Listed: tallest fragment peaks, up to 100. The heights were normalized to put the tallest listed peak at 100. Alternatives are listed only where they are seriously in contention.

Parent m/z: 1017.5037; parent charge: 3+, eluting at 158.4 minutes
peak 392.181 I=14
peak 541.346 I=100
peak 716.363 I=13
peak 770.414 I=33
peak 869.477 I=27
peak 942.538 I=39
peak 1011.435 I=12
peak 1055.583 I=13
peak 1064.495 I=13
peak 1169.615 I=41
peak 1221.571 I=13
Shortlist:
#1 LYDYLNDNPLIEFGDVNWVNDPAVVR (fairly high, 90%)
Theoretical neutral mass: 3049.4822 Da | Mass error: +2.3 ppm | Matched intensity: 79% | Protein match: Acetyl-CoA hydrolase (acer-1, Q18599) | Taxon: Caenorhabditis elegans | Measured neutral mass: 3049.489 Da | Stretches of unproven order: L1-D3, Y4-N8, P9-L10, I11-V16, N20-D21, P22-R26
Peak identities: 541.35 (y5+), 770.41 (y7+), 869.48 (y8+), 1055.58 (y9+), 1169.62 (y10+), 392.18 (b3+), 1011.44 (b8+), 1221.57 (b10+)

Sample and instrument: The specimen is from Caenorhabditis elegans. Conditions of this sample: material: whole animals, neuronal proteins labelled by TurboID; genotype: pan-neuronal pkc-1(A160E) gain of function; pan-neuronal TurboID; time: young adult; extract: streptavidin-enriched proteins, total peptides. Enzyme used for proteolysis: trypsin. Mass spectrometer Q Exactive HF, fragmentation HCD.